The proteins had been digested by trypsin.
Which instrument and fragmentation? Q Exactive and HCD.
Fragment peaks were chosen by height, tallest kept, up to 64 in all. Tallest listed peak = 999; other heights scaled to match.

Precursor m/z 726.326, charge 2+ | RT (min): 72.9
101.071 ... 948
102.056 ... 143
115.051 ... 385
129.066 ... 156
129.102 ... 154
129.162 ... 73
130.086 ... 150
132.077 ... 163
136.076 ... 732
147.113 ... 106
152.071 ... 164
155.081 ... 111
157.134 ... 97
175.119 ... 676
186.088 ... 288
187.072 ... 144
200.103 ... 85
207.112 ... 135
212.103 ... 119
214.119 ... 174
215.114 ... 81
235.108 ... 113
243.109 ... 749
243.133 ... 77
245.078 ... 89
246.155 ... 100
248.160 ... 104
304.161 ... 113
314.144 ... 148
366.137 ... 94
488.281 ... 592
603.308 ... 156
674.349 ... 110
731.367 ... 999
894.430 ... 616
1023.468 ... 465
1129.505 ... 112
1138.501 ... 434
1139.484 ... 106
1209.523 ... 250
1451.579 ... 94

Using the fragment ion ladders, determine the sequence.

The precursor ion (m/z 726.326, charge 2+) has a neutral mass of 1450.637 Da.

We read the y series from the C-terminus, starting from water plus a proton (19.018):
y1 175.119: +156.101 = R
y2 304.161: +129.042 = E
y4 488.281: +184.120 = a gap that could be A + L/I
y5 603.308: +115.027 = D
y6 674.349: +71.041 = A
y7 731.367: +57.018 = G
y8 894.430: +163.063 = Y
y9 1023.468: +129.038 = E
y10 1138.501: +115.033 = D
y11 1209.523: +71.022 = A
From the end of the y ladder to the whole peptide (MH+): 242.12 = a gap that could be E + L/I, or K + N

b ladder, read from the N-terminal end, beginning with a proton (1.007):
b(n) 115.051: +114.044 = a mass that would fit N, or G + G
b(n) 243.109: +128.058 = Q
b(n) 314.144: +71.035 = A

Reading, N- to C-terminus: [114.044]QADEYGAD[184.120]ER (unresolved stretches are given as masses).

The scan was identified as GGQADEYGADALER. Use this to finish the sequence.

114.044 = GG (calculated 114.043)
184.120 = AL (calculated 184.121)
The whole peptide comes to 1450.632 Da, against 1450.637 measured.

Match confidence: very strong, 99%
Peak assignments: 101.071 [immonium Q], 102.056 [immonium E], 115.051 [b2], 129.066 [int(GA)], 136.076 [immonium Y], 175.119 [y1], 186.088 [int(GQ)], 187.072 [int(AD)], 200.103 [int(QA)], 215.114 [a3], 243.109 [b3], 243.133 [int(LE)], 245.078 [int(DE)], 304.161 [y2], 314.144 [b4], 488.281 [y4], 603.308 [y5], 674.349 [y6], 731.367 [y7], 894.430 [y8], 1023.468 [y9], 1138.501 [y10], 1209.523 [y11]